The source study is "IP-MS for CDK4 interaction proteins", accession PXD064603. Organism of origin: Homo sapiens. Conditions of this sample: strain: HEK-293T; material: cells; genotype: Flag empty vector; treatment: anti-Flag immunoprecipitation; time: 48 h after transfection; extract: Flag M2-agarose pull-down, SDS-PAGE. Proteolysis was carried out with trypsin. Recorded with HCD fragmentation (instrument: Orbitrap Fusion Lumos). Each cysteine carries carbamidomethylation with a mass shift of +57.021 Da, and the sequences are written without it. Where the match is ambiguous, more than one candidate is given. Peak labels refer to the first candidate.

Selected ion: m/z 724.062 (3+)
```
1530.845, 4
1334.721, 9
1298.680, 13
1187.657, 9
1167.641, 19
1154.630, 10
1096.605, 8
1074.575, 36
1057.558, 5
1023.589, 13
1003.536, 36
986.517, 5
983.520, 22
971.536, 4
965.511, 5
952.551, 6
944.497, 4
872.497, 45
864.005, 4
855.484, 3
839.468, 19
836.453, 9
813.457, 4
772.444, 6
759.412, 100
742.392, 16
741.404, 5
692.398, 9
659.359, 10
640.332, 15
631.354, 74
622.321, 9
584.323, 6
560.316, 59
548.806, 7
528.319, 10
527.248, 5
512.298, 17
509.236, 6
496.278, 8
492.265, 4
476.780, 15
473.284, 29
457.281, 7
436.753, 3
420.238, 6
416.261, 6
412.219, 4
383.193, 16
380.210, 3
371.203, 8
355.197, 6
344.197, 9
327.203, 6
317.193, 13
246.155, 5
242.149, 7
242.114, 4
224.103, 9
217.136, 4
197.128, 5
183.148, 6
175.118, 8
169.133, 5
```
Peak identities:
- 175.118: y_1 +R
- 246.155: y_2 +A
- 317.193: y_3 +A
- 416.261: y_4 +V
- 473.284: y_5 +G
- 560.316: y_6 +S
- 631.354: y_7 +A
- 759.412: y_8 +Q
- 380.210: y_8^2+
- 872.497: y_9 +I
- 436.753: y_9^2+
- 1003.536: y_10 +M
- 1074.575: y_11 +A
- 1187.657: y_12 +I
- 1334.721: y_13 +F
- 1530.845: y_15 +PV
- 242.114: b_3 +GSP
- 355.197: b_4 +L
- 412.219: b_5 +G
- 527.248: b_6 +D
- 640.332: b_7 +I
- 836.453: b_9 +PV
- 983.520: b_10 +F
- 1096.605: b_11 +I
- 1167.641: b_12 +A
- 1298.680: b_13 +M
- 741.404: y_8-18
- 371.203: y_8-18^2+
- 986.517: y_10-17
- 659.359: y_13-17^2+
- 813.457: y_16-18^2+
- 224.103: b_3-18
- 509.236: b_6-18
- 622.321: b_7-18
- 965.511: b_10-18
- 327.203: a_4
- 169.133: internal PV-28
- 197.128: internal PV
- 242.149: internal IQ
- 344.197: internal PVF
- 383.193: internal PLGD
- 457.281: internal IPVF
- 496.278: internal PLGDI
- 528.319: internal PVFIA
What it could be:
  GSPLGDIPVFIAMIQASGVAAR (0.99)
Mods: none; Chemical formula: C97H160N26O28S; Matched intensity: 80%; Bond coverage: 18 of 21; From protein: InaD-like protein (PATJ, Q8NI35); Location: 1696-1717; Taxon: Homo sapiens